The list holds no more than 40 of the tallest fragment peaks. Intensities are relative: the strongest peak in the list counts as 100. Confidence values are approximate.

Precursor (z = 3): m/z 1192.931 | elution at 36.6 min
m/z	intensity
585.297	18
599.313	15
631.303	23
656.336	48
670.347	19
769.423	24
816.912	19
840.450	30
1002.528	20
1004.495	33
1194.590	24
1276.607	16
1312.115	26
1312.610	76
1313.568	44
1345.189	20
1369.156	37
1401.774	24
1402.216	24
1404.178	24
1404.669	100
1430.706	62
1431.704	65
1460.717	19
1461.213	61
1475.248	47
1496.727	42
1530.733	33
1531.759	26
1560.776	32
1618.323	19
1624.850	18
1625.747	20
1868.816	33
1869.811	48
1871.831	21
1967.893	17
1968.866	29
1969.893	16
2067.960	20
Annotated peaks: no assignments
Proposed sequence: not identified

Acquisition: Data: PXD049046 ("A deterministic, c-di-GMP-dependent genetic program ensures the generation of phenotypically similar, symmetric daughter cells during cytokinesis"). Sample species: Myxococcus xanthus. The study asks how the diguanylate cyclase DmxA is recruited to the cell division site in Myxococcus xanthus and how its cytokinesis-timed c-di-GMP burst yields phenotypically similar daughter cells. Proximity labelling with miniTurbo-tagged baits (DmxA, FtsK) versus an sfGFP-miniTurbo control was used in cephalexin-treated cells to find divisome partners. Conditions of this sample: material: cells; treatment: biotin 100 µM and cephalexin 35 µg/ml; time: 4 h; medium: 1% CTT liquid medium; extract: streptavidin enrichment of biotinylated proteins, on-bead tryptic digest. Digest: trypsin. These are HCD spectra acquired on Orbitrap Exploris 480.